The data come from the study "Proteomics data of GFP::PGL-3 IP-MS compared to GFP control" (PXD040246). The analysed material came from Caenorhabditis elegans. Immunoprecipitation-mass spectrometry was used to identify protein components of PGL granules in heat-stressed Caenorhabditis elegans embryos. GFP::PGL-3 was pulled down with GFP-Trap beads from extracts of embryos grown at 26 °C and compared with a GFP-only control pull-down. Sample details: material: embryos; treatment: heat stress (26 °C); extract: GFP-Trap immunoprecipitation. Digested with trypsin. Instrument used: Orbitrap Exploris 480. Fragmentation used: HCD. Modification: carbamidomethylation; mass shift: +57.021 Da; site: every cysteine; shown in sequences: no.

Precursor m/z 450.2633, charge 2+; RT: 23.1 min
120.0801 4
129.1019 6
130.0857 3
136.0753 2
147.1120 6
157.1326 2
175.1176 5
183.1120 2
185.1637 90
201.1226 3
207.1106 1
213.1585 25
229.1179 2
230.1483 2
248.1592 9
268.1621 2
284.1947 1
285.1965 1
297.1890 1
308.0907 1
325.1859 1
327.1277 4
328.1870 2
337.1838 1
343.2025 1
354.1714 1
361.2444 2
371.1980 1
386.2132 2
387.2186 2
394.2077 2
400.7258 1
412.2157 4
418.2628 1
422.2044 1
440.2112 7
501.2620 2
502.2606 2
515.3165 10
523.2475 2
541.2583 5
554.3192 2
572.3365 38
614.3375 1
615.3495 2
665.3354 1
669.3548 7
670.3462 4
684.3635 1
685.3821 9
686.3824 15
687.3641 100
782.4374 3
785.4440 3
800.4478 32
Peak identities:
147.1120: y(1)
248.1592: y(2)
361.2444: y(3)
418.2628: y(4)
515.3165: y(5)
572.3365: y(6)
687.3641: y(7)
800.4478: y(8)
400.7258: y(8)++
213.1585: b(2)
328.1870: b(3)
129.1019: y(1)-H2O
130.0857: y(1)-NH3
230.1483: y(2)-H2O
201.1226: y(4)-NH3++
669.3548: y(7)-H2O
782.4374: y(8)-H2O
185.1637: a(2)
229.1179: int. LD
268.1621: int. PGL
325.1859: int. GPGL
327.1277: int. DGPG
Putative peptide: VLDGPGLTK
Estimated confidence: confident, 99%
Calculated mass: 898.5124 Da; Matched intensity: 79%; Protein: WD repeat-containing protein fzy-1 (fzy-1, Q09373); Residues: 168-176; Measured neutral mass: 898.512 Da; Order not shown by the fragments: none